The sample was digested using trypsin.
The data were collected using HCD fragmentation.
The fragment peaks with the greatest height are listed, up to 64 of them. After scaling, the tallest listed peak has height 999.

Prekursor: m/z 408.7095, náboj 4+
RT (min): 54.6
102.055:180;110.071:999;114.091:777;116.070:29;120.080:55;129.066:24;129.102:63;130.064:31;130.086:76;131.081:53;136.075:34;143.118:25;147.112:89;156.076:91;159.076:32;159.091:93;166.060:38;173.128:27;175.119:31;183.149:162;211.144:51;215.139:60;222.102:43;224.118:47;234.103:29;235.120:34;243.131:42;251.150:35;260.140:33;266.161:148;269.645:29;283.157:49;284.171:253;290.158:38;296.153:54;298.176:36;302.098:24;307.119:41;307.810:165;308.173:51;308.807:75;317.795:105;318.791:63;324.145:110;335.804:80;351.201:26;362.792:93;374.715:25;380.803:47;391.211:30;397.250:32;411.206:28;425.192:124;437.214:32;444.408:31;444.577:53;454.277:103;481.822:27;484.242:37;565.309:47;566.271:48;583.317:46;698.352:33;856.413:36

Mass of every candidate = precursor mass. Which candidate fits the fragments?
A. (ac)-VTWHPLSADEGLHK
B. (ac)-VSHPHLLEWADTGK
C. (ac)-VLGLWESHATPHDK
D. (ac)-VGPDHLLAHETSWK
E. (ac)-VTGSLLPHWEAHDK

(ac)-VTWHPLSADEGLHK, listed as A.

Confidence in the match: 99%
Fragment ions:
mz,ion
110.071,imm(H)
114.091,a1
284.171,y2
102.055,imm(E)
183.149,internal-PL-CO
266.161,y2-H2O
425.192,internal-TWH
324.145,internal-WH
454.277,y4
159.091,imm(W)
147.112,y1
130.086,y1-NH3
129.102,y1-H2O
215.139,a2
131.081,internal-SA-CO
211.144,internal-PL
308.173,internal-GLH
283.157,y5-H2O++
566.271,b4
565.309,y5-H2O
583.317,y5
243.131,b2
484.242,internal-PLSAD
856.413,y8
298.176,internal-PLS
251.150,internal-LH
235.120,internal-HP
698.352,y6
397.250,y3
159.076,internal-SA
437.214,internal-EGLH
411.206,b3-H2O
302.098,internal-DEG